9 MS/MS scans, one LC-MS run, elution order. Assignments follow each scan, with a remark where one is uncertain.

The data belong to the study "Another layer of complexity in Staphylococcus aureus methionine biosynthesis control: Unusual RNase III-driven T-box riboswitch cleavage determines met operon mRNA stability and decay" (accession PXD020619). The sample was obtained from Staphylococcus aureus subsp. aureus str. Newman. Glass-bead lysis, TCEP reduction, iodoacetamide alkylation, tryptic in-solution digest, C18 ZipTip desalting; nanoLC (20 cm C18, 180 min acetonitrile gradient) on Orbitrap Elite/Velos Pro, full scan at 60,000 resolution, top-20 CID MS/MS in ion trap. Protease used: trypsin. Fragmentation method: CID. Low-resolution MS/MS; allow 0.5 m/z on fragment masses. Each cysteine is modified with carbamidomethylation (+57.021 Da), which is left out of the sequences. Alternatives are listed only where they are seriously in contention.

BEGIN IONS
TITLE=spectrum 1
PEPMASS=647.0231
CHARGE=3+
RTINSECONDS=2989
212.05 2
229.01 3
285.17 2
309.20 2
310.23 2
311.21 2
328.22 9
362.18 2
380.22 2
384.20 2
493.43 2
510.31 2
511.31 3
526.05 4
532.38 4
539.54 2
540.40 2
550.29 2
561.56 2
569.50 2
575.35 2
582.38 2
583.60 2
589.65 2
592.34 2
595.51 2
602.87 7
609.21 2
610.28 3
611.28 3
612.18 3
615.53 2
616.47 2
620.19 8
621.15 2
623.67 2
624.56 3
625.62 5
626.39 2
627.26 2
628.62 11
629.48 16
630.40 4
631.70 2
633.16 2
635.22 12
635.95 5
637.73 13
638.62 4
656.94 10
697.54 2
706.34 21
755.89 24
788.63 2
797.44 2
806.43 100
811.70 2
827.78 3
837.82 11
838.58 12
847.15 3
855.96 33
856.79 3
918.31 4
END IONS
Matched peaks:
229.01	b2
309.20	y3
311.21	b3-NH3
328.22	b3
510.31	b5-H2O
656.94	y12 2+
706.34	b7-H2O or y13 2+
755.89	y14 2+
806.43	y15 2+
838.58	b8
855.96	y16 2+
Likeliest peptide: NNVTVVPNSNINK[+8.0142]VEPGK[+8.0142] (prob. 90%)

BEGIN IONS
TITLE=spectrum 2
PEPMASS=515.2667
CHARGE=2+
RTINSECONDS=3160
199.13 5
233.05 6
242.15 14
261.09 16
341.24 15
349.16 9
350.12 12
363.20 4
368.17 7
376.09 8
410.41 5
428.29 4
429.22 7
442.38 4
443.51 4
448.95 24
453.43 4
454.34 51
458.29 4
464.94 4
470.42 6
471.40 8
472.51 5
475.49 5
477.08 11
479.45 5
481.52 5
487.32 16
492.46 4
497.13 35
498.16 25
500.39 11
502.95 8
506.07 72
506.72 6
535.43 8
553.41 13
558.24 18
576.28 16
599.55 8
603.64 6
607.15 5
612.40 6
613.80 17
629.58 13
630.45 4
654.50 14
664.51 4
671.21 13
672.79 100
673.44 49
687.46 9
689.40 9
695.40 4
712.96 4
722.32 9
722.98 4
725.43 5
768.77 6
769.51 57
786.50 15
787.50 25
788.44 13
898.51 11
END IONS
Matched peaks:
233.05	a2
242.15	y2
261.09	b2
341.24	y3
376.09	b3
454.34	y4
477.08	b4
506.07	parent-H2O 2+
535.43	y5-H2O
553.41	y5
558.24	b5-H2O
576.28	b5
654.50	y6
689.40	b6
769.51	y7
788.44	b7
898.51	y8
Likeliest peptide: MEDTVIVGR[+10.0083] (prob. 99%)

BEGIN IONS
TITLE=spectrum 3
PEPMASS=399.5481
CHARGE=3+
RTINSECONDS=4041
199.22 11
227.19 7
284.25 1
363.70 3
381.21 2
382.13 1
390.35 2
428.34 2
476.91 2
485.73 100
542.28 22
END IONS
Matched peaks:
199.22	a2
227.19	b2
363.70	y6 2+
476.91	y8-H2O 2+
485.73	y8 2+
542.28	y9 2+
Likeliest peptide: IIDESGLHFR[+10.0083] (prob. 45%); else LIDESGLHFR[+10.0083] (prob. 45%)
Mass alone cannot separate the I and L versions.

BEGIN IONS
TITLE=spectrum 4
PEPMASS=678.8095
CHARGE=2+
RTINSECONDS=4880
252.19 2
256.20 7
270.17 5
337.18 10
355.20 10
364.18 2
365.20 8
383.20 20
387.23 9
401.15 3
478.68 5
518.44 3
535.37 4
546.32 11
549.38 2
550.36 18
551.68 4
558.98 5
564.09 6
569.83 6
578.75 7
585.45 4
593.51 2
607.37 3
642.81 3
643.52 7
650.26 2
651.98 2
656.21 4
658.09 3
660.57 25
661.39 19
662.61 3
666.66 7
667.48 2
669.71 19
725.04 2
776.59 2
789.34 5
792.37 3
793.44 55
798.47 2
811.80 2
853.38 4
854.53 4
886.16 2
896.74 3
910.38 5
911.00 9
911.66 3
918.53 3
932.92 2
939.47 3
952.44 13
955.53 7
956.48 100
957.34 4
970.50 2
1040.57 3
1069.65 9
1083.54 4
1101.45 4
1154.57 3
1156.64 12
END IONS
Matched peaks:
256.20	y2
270.17	b3-H2O
383.20	b4-H2O
387.23	y3
535.37	y8 2+
546.32	b5-H2O
550.36	y4
669.71	parent-H2O 2+
789.34	b7-H2O
793.44	y6
939.47	y7-NH3
952.44	b8-H2O
956.48	y7
957.34	y7 M+1
970.50	b8
1069.65	y8
1083.54	b9-H2O
1101.45	b9
1154.57	b10-H2O
1156.64	y9
Likeliest peptide: EASIYDQYMAR[+10.0083] (prob. 99%)

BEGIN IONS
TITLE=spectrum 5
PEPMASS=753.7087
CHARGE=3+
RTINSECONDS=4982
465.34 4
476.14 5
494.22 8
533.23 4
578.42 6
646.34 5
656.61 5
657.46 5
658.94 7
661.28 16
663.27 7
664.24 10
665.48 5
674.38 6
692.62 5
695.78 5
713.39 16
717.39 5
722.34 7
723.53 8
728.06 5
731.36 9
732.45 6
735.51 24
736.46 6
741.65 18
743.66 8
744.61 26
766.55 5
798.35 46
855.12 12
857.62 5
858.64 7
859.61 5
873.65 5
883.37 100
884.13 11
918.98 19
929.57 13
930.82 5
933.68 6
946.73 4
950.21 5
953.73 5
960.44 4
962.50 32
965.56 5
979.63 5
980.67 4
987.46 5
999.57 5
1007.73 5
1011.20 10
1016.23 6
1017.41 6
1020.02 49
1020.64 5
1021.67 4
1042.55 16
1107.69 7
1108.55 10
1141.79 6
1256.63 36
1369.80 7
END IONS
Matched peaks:
494.22	b5
533.23	b6-H2O
646.34	b7-H2O
664.24	b7
713.39	y12 2+
717.39	b8-H2O
735.51	b8
736.46	b8 M+1
798.35	y14 2+
855.12	y15 2+
883.37	y16 2+
918.98	y17 2+
933.68	b10
962.50	y18 2+
965.56	y8-NH3
1011.20	y19-H2O 2+
1020.02	y19 2+
Likeliest peptide: GYDSAGIAVVNDDNTTVFK[+8.0142]EK[+8.0142] (prob. 90%)

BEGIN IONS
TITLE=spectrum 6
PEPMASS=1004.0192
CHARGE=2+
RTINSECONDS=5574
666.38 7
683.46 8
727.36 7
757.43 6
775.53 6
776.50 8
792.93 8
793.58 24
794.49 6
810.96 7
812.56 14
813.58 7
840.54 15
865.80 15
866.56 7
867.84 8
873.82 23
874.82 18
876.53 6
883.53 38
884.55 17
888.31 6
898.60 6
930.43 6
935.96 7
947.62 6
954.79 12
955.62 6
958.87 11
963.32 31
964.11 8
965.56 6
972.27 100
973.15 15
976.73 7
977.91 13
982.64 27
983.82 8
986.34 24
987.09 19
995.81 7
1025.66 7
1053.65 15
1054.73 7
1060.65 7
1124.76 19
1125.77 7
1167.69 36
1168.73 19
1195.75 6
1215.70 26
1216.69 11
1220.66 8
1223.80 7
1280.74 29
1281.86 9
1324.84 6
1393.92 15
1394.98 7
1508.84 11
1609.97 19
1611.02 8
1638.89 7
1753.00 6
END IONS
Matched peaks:
666.38	y6-NH3
683.46	y6
727.36	b6
812.56	y7
813.58	y7 M+1
840.54	b7
873.82	y16 2+
876.53	b16 2+
883.53	y8
884.55	y8 M+1
965.56	y9-NH3
982.64	y9
983.82	y9 M+1
1025.66	b9
1053.65	y10
1054.73	y10 M+1
1124.76	b10
1125.77	b10 M+1
1167.69	y11
1168.73	y11 M+1
1195.75	b11
1280.74	y12
1281.86	y12 M+1
1324.84	b12
1393.92	y13
1394.98	y13 M+1
1508.84	y14
1609.97	y15
1611.02	y15 M+1
1638.89	b15
Likeliest peptide: M[+15.9949]NK[+8.0142]TDLINAVAEQADLTK[+8.0142] (prob. 99%)

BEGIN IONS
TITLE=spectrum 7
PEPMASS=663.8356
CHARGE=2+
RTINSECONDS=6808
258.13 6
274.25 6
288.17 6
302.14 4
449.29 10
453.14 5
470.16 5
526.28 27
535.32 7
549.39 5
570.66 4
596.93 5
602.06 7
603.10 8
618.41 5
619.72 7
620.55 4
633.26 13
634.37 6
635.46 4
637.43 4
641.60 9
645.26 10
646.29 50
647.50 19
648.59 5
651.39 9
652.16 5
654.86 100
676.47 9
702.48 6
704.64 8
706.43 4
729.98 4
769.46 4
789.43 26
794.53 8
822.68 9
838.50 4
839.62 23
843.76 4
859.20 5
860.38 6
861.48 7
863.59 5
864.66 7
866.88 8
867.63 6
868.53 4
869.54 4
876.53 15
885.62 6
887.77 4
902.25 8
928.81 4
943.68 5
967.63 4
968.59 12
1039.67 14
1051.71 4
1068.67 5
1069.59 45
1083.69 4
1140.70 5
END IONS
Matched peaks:
258.13	b2
302.14	y2
449.29	y3
535.32	y8 2+
633.26	b5-H2O
634.37	b5-H2O M+1
651.39	b5
654.86	parent-H2O 2+
676.47	y5
839.62	y6
860.38	b7-H2O
861.48	b7-NH3
968.59	y7
1051.71	y8-H2O
1069.59	y8
1140.70	y9
Likeliest peptide: WATEYNIFFK[+8.0142] (prob. 99%)

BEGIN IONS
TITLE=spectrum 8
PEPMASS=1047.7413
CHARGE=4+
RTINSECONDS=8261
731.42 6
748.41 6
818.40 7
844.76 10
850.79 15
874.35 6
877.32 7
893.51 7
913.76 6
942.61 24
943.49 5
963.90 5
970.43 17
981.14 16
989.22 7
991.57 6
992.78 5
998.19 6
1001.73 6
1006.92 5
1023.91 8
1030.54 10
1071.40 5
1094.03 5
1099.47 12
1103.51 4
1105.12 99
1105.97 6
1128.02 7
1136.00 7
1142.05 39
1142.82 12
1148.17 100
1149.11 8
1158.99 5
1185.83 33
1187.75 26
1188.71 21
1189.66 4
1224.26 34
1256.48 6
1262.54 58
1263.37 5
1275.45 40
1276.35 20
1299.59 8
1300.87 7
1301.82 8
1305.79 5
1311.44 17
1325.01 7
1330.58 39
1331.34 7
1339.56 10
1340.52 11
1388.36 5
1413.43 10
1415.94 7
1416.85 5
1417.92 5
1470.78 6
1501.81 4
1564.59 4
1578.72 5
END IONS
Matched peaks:
731.42	y6
748.41	b7
850.79	y22 3+
877.32	b8
991.57	y8
1023.91	y27 3+
1187.75	y10
1188.71	y10 M+1
1275.45	y22 2+
1300.87	y11
1339.56	y24 2+ or b36-H2O 3+
1415.94	y12
1416.85	y12 M+1
1578.72	y13
Likeliest peptide: AEGFDDIEWGEDFGAPHETAIANHYDLPVFITNYPTK[+8.0142] (prob. 90%)

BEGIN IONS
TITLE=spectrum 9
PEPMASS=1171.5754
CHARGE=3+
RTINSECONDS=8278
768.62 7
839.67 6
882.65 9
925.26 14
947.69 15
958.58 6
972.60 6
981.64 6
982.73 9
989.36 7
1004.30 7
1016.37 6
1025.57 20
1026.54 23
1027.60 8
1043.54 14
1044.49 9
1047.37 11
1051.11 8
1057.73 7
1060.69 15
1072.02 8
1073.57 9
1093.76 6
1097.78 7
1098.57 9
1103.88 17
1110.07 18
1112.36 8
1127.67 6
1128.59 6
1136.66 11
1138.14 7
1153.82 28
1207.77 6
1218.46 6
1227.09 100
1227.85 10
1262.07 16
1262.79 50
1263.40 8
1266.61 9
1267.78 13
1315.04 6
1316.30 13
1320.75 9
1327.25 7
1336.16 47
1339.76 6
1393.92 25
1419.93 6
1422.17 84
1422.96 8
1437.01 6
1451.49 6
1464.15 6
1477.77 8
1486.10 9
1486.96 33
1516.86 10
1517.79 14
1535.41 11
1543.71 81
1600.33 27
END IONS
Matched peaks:
768.62	y7
947.69	y17 2+
981.64	b18 2+
982.73	y9
989.36	b9
1043.54	b10-NH3
1044.49	b10-NH3 M+1
1047.37	y19 2+
1110.07	y30 3+
1207.77	b22-H2O 2+
1227.09	y22 2+
1262.79	y23 2+
1327.25	y24-H2O 2+
1336.16	y24 2+
1393.92	y25 2+
1422.17	y26 2+
1486.96	y27 2+
1543.71	y28 2+
1600.33	y29 2+
Likeliest peptide: GQQINEGDFAPDFTVLDNDLNQVTLADYAGK[+8.0142]K[+8.0142] (prob. 90%)